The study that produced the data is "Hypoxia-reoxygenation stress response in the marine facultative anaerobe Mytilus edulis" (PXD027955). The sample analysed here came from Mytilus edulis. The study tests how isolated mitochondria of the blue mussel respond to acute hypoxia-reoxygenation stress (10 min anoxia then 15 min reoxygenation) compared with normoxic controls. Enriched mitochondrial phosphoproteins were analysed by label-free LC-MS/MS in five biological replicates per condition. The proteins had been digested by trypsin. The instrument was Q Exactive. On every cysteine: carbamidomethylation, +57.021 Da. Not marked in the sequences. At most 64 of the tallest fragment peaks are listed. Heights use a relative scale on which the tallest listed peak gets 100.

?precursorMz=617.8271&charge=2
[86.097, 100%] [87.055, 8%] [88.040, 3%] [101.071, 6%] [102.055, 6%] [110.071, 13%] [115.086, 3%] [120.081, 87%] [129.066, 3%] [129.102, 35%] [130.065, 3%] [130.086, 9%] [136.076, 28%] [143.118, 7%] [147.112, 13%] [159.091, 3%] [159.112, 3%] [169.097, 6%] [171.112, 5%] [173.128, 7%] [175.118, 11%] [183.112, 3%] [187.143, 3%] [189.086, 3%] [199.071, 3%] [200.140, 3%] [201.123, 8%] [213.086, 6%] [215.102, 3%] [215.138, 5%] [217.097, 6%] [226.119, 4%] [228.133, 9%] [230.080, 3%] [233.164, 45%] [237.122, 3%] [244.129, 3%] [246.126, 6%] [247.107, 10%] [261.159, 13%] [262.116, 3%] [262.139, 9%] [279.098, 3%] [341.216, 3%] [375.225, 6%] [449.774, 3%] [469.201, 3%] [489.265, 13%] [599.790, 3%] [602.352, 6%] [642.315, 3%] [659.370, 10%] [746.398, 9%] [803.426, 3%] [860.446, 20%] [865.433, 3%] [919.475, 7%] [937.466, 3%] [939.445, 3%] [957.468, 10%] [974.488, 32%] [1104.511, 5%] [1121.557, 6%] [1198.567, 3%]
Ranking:
1) IFNGGSGLNLDK (confidence 0.99)
PTMs: none
Monoisotopic mass: 1233.6354 Da
Share of listed intensity explained: 70%
Backbone bonds with an ion: 11 of 11
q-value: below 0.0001
Protein match: Innexin (inx, A0A8S3PUB8)
Protein's organism: Mytilus edulis
Observed mass: 1233.640 Da
Order taken from the database: none
Matched peaks:
- 86.097: immonium L/I
- 120.081: immonium F
- 233.164: a2
- 129.102: y1-H2O
- 974.488: y10
- 860.446: y9
- 147.112: y1
- 489.265: y4
- 261.159: b2
- 957.468: y10-NH3
- 659.370: y6
- 130.086: y1-NH3
- 746.398: y7
- 228.133: int(LN)
- 262.139: y2
- 87.055: immonium N
- 143.118: int(GL-CO)
- 1121.557: y11
- 375.225: y3
- 602.352: y5
- 171.112: int(GL)
- 200.140: int(LN-CO)
- 341.216: int(LNL)
- 244.129: y2-H2O
- 88.040: immonium D
- 262.116: int(FN)
- 803.426: y8